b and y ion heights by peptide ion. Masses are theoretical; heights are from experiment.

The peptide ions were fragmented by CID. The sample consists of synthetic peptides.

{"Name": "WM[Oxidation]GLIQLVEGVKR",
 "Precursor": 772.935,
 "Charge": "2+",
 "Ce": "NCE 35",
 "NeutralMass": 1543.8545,
 "mass": [303.214, 334.122, 344.211, 391.143, 400.753, 402.282, 459.304, 464.782, 504.228, 521.324, 577.866, 588.346, 606.377, 617.312, 679.895, 687.415, 745.370, 800.499, 858.454, 928.557, 957.523, 1041.641, 1086.565, 1143.587, 1154.726, 1211.747, 1242.655, 1358.782, 1370.750],
 "int": [8.3, 14.0, 1.5, 16.2, 2.4, 4.8, 51.5, 4.1, 24.8, 3.4, 1.6, 47.2, 38.4, 20.4, 22.1, 49.1, 15.2, 43.9, 9.7, 100.0, 12.8, 85.0, 11.2, 2.2, 7.5, 85.1, 9.6, 1.2, 6.0],
 "ion": ["y2", "b2", "y6++", "b3", "y7++", "y3", "y4", "y8++", "b4", "y9++", "y10++", "y5", "y11++", "b5", "y12++", "y6", "b6", "y7", "b7", "y8", "b8", "y9", "b9", "b10", "y10", "y11", "b11", "y12", "b12"]}

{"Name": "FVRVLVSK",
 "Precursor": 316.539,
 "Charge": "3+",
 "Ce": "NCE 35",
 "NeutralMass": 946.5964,
 "mass": [147.113, 167.110, 202.126, 223.652, 234.145, 247.144, 251.660, 273.186, 308.202, 333.213, 351.237, 357.737, 400.771, 401.253, 403.245, 446.297, 502.314, 545.366, 615.398, 714.466],
 "int": [16.3, 4.0, 2.0, 4.9, 16.6, 11.3, 5.0, 2.5, 33.7, 46.2, 100.0, 3.1, 86.9, 37.0, 10.2, 8.2, 8.6, 0.8, 5.0, 0.2],
 "ion": ["y1", "y3++", "b3++", "y4++", "y2", "b2", "b4++", "y5++", "b5++", "y3", "y6++", "b6++", "y7++", "b7++", "b3", "y4", "b4", "y5", "b5", "b6"]}

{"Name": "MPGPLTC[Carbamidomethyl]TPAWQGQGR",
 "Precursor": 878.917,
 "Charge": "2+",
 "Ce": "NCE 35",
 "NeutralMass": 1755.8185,
 "mass": [286.122, 360.199, 383.175, 417.220, 450.228, 496.259, 500.752, 545.279, 597.307, 631.291, 687.833, 731.358, 736.359, 757.337, 764.870, 802.395, 813.396, 858.385, 899.448, 955.438, 1000.496, 1026.475, 1160.527, 1212.554, 1261.574, 1340.613, 1374.658, 1397.634, 1471.711, 1525.693, 1528.733, 1582.714, 1625.785],
 "int": [4.2, 3.0, 2.0, 14.6, 13.7, 4.6, 3.9, 19.6, 4.1, 10.5, 2.0, 20.6, 26.4, 12.5, 45.5, 5.7, 93.2, 19.5, 100.0, 4.2, 38.0, 7.4, 47.9, 5.9, 40.8, 10.2, 3.9, 1.6, 9.4, 2.5, 19.2, 2.6, 0.7],
 "ion": ["b3", "y3", "b4", "y4", "y8++", "b5", "y9++", "y5", "b6", "y11++", "y12++", "y6", "y13++", "b7", "y14++", "y7", "y15++", "b8", "y8", "b9", "y9", "b10", "y10", "b11", "y11", "b12", "y12", "b13", "y13", "b14", "y14", "b15", "y15"]}

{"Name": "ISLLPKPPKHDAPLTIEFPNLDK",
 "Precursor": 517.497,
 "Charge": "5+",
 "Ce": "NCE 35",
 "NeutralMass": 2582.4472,
 "mass": [147.113, 188.116, 201.123, 245.137, 262.140, 293.663, 314.207, 367.198, 371.238, 375.224, 375.250, 409.580, 427.292, 431.719, 433.259, 465.610, 487.823, 488.261, 489.267, 503.305, 524.344, 536.987, 537.279, 538.785, 556.353, 574.682, 586.320, 613.866, 617.696, 649.385, 652.439, 666.719, 679.372, 687.377, 697.911, 719.728, 733.388, 736.885, 737.084, 749.492, 754.453, 757.423, 774.779, 804.977, 805.415, 813.121, 824.128, 846.545, 861.519, 862.430, 869.462, 926.041, 966.515, 975.515, 999.575, 1030.562, 1111.699, 1135.631],
 "int": [0.2, 0.3, 4.6, 1.1, 1.2, 19.1, 1.8, 15.6, 2.1, 1.9, 1.9, 3.0, 31.9, 8.3, 4.6, 0.9, 2.9, 9.3, 100.0, 42.5, 1.2, 34.9, 34.9, 2.4, 0.8, 19.4, 44.8, 1.6, 43.5, 3.6, 3.9, 15.5, 0.6, 0.5, 0.5, 1.9, 23.2, 1.3, 1.3, 2.5, 1.7, 1.1, 1.2, 6.7, 6.7, 0.1, 0.2, 0.7, 1.2, 13.0, 1.7, 4.2, 0.2, 0.9, 0.1, 0.1, 0.1, 0.1],
 "ion": ["y1", "y3++", "b2", "y4++", "y2", "y5++", "b3", "y6++", "b10+++", "y3", "b7++", "b11+++", "b4", "y7++", "b12+++", "b13+++", "b9++", "y8++", "y4", "b14+++", "b5", "b15+++", "y14+++", "y9++", "b10++", "b16+++", "y5", "b11++", "b17+++", "b12++", "b6", "b18+++", "y12++", "y18+++", "b13++", "y19+++", "y6", "y13++", "b20+++", "b7", "b14++", "y20+++", "b21+++", "b15++", "y14++", "b22+++", "y22+++", "b8", "b16++", "y7", "y15++", "b17++", "y17++", "y8", "b18++", "y18++", "b10", "y20++"]}

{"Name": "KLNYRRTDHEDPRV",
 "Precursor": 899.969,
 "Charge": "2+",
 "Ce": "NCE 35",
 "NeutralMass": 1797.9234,
 "mass": [371.240, 434.201, 486.267, 524.288, 592.818, 640.826, 657.339, 714.853, 752.369, 841.430, 867.396, 932.542, 1047.569, 1124.544, 1184.628, 1313.671, 1428.698],
 "int": [97.9, 2.6, 15.2, 4.3, 2.8, 18.9, 4.9, 15.3, 29.4, 34.0, 66.0, 6.9, 25.4, 1.3, 13.2, 15.7, 100.0],
 "ion": ["y3", "y7++", "y4", "b8++", "b9++", "y10++", "b10++", "b11++", "y6", "b13++", "y7", "b7", "b8", "y9", "b9", "b10", "b11"]}

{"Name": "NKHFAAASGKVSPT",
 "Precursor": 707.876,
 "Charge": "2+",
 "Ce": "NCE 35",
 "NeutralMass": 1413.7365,
 "mass": [217.118, 243.145, 304.150, 338.187, 370.696, 380.204, 403.219, 409.224, 414.212, 506.770, 518.277, 527.273, 531.314, 556.304, 586.807, 588.335, 598.310, 599.820, 648.346, 650.854, 669.347, 675.367, 740.384, 746.404, 817.441, 827.416, 884.437, 888.479, 1012.532, 1035.547, 1111.601, 1172.606, 1198.633],
 "int": [29.3, 15.9, 17.9, 4.3, 0.3, 6.9, 1.7, 0.2, 0.3, 8.3, 2.1, 35.1, 7.0, 29.1, 89.9, 28.3, 31.7, 93.8, 45.1, 22.3, 37.3, 94.8, 38.3, 46.2, 48.3, 21.7, 7.9, 77.9, 22.7, 84.7, 42.8, 97.9, 100.0],
 "ion": ["y2", "b2", "y3", "y7++", "b7++", "b3", "y4", "y9++", "b8++", "b10++", "y11++", "b4", "y5", "b11++", "y12++", "y6", "b5", "b12++", "b13++", "y13++", "b6", "y7", "b7", "y8", "y9", "b8", "b9", "y10", "b10", "y11", "b11", "y12", "b12"]}

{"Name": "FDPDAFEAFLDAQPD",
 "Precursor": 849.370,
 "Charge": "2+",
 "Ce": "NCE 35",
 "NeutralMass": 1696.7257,
 "mass": [359.156, 360.155, 430.193, 475.182, 545.220, 546.219, 658.304, 693.288, 805.373, 822.330, 876.410, 893.368, 1005.452, 1040.436, 1152.521, 1153.520, 1223.558, 1268.547, 1338.585, 1339.584, 1435.638, 1467.643],
 "int": [3.5, 1.4, 1.3, 3.8, 20.3, 13.2, 55.4, 22.1, 100.0, 59.6, 23.6, 73.6, 27.6, 64.2, 21.0, 48.8, 5.8, 5.5, 2.1, 13.3, 0.7, 87.6],
 "ion": ["y3", "b3", "y4", "b4", "y5", "b5", "y6", "b6", "y7", "b7", "y8", "b8", "y9", "b9", "y10", "b10", "y11", "b11", "y12", "b12", "y13", "b13"]}

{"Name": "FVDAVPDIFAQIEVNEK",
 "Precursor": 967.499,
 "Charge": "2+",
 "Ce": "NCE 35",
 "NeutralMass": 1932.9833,
 "mass": [276.155, 362.171, 390.198, 433.208, 465.748, 489.267, 532.277, 539.282, 595.824, 618.309, 629.329, 653.338, 731.393, 744.356, 786.917, 857.440, 859.452, 893.965, 930.489, 1004.509, 1075.546, 1077.557, 1190.642, 1203.604, 1305.668, 1316.688, 1402.721, 1445.731, 1501.790, 1544.800, 1572.827, 1658.842, 1687.854, 1786.922, 1787.885],
 "int": [0.1, 3.6, 1.9, 12.0, 0.1, 1.9, 20.3, 0.3, 0.1, 3.5, 2.0, 0.1, 2.2, 0.2, 0.3, 4.6, 2.7, 0.1, 5.9, 2.1, 1.2, 9.9, 1.5, 1.0, 0.7, 2.7, 100.0, 1.6, 2.6, 1.7, 0.8, 0.5, 0.5, 0.1, 0.3],
 "ion": ["y2", "b3", "y3", "b4", "y8++", "y4", "b5", "y9++", "y10++", "y5", "b6", "y11++", "y6", "b7", "y14++", "b8", "y7", "y16++", "y8", "b9", "b10", "y9", "y10", "b11", "y11", "b12", "y12", "b13", "y13", "b14", "y14", "b15", "y15", "y16", "b16"]}

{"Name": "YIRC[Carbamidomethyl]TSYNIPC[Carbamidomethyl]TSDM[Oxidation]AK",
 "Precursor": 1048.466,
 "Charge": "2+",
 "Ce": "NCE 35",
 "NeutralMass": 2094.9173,
 "mass": [365.185, 433.256, 463.191, 480.212, 519.733, 529.740, 567.244, 586.282, 593.286, 658.286, 668.292, 694.334, 701.802, 752.326, 765.347, 781.366, 828.323, 832.342, 866.377, 910.392, 925.375, 939.895, 944.429, 966.934, 975.413, 1038.459, 1058.472, 1152.502, 1171.556, 1268.609, 1315.566, 1402.598, 1428.640, 1503.645, 1529.688, 1616.720, 1663.676, 1731.746, 1819.777, 1878.782, 1932.861, 1949.819],
 "int": [5.7, 1.4, 0.2, 1.4, 0.2, 0.1, 1.8, 0.5, 0.8, 0.1, 2.3, 1.6, 0.2, 0.5, 0.4, 2.9, 2.0, 0.3, 0.6, 4.2, 79.9, 0.7, 8.2, 1.7, 3.7, 3.7, 9.7, 3.9, 100.0, 1.8, 2.3, 1.6, 2.6, 0.9, 3.0, 1.6, 1.7, 12.8, 0.1, 0.4, 0.1, 0.3],
 "ion": ["y3", "b3", "y8++", "y4", "y9++", "b8++", "y5", "b9++", "b4", "y11++", "y6", "b5", "y12++", "y13++", "b12++", "b6", "y7", "y14++", "b14++", "y15++", "y8", "b15++", "b7", "y16++", "b16++", "y9", "b8", "y10", "b9", "b10", "y11", "y12", "b11", "y13", "b12", "b13", "y14", "b14", "y15", "b15", "y16", "b16"]}